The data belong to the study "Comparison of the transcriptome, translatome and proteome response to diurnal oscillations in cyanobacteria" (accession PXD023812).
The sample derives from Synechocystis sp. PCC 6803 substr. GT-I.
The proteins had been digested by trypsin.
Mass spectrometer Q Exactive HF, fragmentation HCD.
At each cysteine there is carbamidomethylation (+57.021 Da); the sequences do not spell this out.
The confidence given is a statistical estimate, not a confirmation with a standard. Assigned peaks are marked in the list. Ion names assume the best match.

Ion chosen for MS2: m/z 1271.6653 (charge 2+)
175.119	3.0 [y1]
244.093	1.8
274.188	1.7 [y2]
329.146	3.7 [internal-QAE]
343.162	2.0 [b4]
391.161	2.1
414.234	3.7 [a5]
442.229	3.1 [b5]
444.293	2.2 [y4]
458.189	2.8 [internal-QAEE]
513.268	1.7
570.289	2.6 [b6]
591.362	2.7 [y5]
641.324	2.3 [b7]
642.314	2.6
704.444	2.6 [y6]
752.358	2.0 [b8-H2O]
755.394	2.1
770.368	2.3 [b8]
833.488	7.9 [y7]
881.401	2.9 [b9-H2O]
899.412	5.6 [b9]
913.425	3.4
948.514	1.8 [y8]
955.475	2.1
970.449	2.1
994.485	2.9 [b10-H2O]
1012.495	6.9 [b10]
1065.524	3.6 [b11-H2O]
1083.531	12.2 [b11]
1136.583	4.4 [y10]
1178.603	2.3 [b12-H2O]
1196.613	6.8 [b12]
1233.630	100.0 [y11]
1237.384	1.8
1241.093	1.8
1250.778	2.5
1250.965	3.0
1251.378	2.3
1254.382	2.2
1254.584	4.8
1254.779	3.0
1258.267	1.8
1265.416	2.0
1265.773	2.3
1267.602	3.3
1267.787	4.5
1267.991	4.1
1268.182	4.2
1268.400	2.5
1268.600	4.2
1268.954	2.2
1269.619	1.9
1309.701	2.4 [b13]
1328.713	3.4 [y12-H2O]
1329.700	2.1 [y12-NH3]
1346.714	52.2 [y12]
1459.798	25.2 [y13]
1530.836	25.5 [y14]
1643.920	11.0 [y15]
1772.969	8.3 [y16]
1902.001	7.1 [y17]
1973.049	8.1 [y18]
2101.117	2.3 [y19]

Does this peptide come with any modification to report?
No, none to report.

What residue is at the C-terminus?
That is arginine (R).

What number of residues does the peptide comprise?
Length: 24 residues.

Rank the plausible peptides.
GLDGVQAEELAILPGMDEIFGLVR (0.99)

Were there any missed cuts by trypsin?
Zero.

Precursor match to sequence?
The calculated m/z comes out at 1271.6647, for an error of +0.5 ppm.